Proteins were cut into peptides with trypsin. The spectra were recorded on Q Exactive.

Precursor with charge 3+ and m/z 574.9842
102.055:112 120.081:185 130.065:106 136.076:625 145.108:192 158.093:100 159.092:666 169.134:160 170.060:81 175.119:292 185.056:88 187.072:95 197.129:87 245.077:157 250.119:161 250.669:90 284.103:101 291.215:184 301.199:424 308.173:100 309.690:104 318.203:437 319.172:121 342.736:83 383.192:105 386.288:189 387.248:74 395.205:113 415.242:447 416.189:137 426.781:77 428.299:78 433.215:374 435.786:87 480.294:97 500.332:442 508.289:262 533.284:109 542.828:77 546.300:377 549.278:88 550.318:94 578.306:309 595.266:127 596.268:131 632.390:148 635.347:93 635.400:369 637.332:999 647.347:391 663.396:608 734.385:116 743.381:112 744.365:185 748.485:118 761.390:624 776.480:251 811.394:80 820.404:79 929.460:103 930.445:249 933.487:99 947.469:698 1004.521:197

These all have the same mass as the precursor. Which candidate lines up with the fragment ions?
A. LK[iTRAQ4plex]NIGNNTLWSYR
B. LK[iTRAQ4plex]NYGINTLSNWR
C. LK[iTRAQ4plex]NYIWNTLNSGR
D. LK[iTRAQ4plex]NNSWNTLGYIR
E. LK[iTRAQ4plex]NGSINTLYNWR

C.

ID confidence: high
Labelled peaks:
947.469: y8
159.092: W immonium
136.076: Y immonium
761.390: y7
663.396: b4
500.332: b3
647.347: y6
546.300: y5
433.215: y4
635.400: a4
175.119: y1
776.480: b5
930.445: y8-NH3
145.108: cleaved tag
386.288: b2
744.365: y7-NH3
416.189: y4-NH3
319.172: y3
748.485: a5
743.381: y7-H2O
929.460: y8-H2O
158.093: y1-NH3
250.669: b3^2+
387.248: K[iTRAQ4plex]N internal